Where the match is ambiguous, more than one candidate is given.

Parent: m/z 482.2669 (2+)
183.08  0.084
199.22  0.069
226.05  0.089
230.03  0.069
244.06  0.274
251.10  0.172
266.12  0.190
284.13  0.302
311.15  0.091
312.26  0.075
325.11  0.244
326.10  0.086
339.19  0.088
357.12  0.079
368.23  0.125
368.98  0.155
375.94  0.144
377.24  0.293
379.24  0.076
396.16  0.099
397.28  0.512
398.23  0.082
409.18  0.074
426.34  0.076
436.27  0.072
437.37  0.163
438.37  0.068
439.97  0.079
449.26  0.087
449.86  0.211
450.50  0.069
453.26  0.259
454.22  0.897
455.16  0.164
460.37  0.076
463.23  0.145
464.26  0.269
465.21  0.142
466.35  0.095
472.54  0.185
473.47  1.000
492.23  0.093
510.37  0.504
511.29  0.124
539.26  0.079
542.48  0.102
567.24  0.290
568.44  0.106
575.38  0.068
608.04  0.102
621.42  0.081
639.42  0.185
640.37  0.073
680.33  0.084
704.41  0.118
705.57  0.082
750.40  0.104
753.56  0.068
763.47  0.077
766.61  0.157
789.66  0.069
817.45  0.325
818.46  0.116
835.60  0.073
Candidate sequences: {"(pyro)-QVNEILHK": "99%"}
Modified residues: cyclisation to pyroglutamate on the N-terminus
Intensity explained: 54%
Bonds covered: 6 of 7
From protein: Polyribonucleotide nucleotidyltransferase (pnp, A0A7V9Z4M6)
Location: 293-300
Neutral mass: 962.519 Da
Matched peaks:
ion	m/z
a2	183.08
y2	284.13
b3	325.11
y6++	377.24
y3-H2O	379.24
y3	397.28
y3 iso1	398.23
b4-H2O	436.27
b4	454.22
b4 iso1	455.16
precursor-H2O++	473.47
y4	510.37
y4 iso1	511.29
a5	539.26
b5	567.24
b5 iso1	568.44
y5-H2O	621.42
y5	639.42
y5 iso1	640.37
b6	680.33
y6	753.56
b7	817.45
b7 iso1	818.46

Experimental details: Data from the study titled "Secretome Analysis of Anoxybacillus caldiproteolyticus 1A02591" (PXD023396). The sample originates from Thermaerobacillus caldiproteolyticus. Sample conditions: strain: 1A02591; material: culture supernatant (secretome); medium: casein medium (0.3% casein, 0.2% yeast extract, artificial seawater, pH 7.5); time: 12 h growth at 55°C; extract: TCA/acetone precipitated proteins, trypsin digest; genome: JAEILW000000000. Proteins were cut into peptides with trypsin. Spectra from LTQ Orbitrap Elite, fragmentation method CID. The fragment scans are low resolution (about ±0.5 m/z).